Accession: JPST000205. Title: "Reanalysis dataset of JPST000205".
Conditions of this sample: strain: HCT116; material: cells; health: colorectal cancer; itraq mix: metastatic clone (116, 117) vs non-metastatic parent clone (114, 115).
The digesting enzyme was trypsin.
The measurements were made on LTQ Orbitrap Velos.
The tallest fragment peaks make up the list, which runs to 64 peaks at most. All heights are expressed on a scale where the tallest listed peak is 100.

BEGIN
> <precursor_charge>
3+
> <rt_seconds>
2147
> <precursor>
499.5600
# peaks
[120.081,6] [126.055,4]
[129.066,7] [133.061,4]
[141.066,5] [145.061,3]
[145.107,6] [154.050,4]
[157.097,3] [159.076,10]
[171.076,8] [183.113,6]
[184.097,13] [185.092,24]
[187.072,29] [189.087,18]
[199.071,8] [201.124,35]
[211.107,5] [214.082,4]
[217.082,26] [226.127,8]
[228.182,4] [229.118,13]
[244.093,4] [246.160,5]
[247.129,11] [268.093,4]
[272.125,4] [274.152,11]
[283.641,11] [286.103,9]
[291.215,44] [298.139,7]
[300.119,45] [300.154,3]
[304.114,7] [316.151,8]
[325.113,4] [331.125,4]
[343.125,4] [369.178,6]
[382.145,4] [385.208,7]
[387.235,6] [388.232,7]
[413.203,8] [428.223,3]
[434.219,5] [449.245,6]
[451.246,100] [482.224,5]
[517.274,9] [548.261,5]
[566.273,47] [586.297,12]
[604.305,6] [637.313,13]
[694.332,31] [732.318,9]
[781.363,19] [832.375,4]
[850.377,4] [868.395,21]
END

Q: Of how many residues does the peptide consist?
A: It contains 13 residues.

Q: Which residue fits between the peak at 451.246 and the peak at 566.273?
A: Between the peaks lies a gap of 115.027, matching aspartate (D), for which the residue mass is 115.027.

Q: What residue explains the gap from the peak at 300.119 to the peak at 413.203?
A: For a gap of 113.084, the match is leucine or isoleucine (L/I), with residue mass 113.084.

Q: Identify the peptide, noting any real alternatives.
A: [Acetyl]-AADISESSGADC[Carbamidomethyl]K[iTRAQ4plex] (confidence 99%)

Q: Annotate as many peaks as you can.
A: 451.246: y2; 566.273: y3; 300.119: b3; 291.215: y1; 201.124: IS internal; 694.332: y5; 187.072: AD internal; 217.082: SE internal; 185.092: b2; 868.395: y7; 781.363: y6; 189.087: SE-CO internal; 637.313: y4; 229.118: DI internal; 283.641: y3++; 159.076: AD-CO internal; 286.103: SES-H2O internal; 226.127: y2++; 413.203: b4; 199.071: SE-H2O internal; 316.151: DIS internal; 385.208: a4; 298.139: DIS-H2O internal; 304.114: SES internal; 129.066: GA internal; 183.113: IS-H2O internal; 482.224: b5-H2O; 548.261: y3-H2O; 434.219: y2-NH3; 272.125: a3; 331.125: SGAD internal; 244.093: GAD internal; 850.377: y7-H2O; 300.154: ADI internal; 145.061: SG internal; 157.097: a2

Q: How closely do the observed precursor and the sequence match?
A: The m/z should be 499.5600 in theory, so the error is 0.0 ppm.